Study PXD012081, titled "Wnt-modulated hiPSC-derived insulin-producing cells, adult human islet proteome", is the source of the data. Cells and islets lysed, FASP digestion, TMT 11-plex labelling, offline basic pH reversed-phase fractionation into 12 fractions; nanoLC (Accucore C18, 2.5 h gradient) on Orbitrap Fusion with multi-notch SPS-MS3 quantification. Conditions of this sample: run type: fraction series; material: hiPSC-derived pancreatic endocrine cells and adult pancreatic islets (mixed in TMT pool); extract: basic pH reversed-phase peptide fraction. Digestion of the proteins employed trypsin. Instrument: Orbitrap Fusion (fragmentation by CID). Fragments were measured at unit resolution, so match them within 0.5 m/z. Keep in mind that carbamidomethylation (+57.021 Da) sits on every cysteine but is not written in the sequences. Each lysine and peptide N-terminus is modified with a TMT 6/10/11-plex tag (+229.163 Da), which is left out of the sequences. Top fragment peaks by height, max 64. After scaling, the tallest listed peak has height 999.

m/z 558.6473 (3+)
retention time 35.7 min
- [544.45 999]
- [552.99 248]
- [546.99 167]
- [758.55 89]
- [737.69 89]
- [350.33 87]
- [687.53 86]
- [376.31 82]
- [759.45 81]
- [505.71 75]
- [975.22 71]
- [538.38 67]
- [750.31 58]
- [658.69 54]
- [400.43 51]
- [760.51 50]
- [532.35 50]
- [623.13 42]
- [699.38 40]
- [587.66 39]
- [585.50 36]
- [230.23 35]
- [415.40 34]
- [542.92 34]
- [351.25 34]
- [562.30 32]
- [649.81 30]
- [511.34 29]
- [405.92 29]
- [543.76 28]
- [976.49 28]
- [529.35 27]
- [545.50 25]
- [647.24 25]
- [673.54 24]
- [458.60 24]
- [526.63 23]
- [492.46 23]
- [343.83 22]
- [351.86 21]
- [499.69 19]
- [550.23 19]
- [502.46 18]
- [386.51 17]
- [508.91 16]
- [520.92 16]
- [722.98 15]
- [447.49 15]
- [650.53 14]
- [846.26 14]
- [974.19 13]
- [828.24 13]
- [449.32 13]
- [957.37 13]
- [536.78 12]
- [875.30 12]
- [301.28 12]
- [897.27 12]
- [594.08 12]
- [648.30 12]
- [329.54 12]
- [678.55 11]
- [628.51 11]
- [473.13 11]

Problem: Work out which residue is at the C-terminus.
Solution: Residue: lysine (K).

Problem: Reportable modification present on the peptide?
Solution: Modifications to report: none.

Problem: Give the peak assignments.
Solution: 376.31 [y1 +K], 562.30 [y3 +GE], 699.38 [y4 +H], 350.33 [y4(2+)], 687.53 [y10(2+)], 511.34 [b3 +API], 585.50 [b9(2+)], 649.81 [b10(2+) +E], 544.45 [y3-18], 552.99 [p-18(3+)], 545.50 [y3-18+i]

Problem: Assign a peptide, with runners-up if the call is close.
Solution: APIFTSEHGEK
Posterior probability: 0.99

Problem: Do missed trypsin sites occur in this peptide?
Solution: No missed sites.

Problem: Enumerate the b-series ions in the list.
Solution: b3, b9 and b10.

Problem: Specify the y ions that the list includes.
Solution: y1, y3, y4 and y10.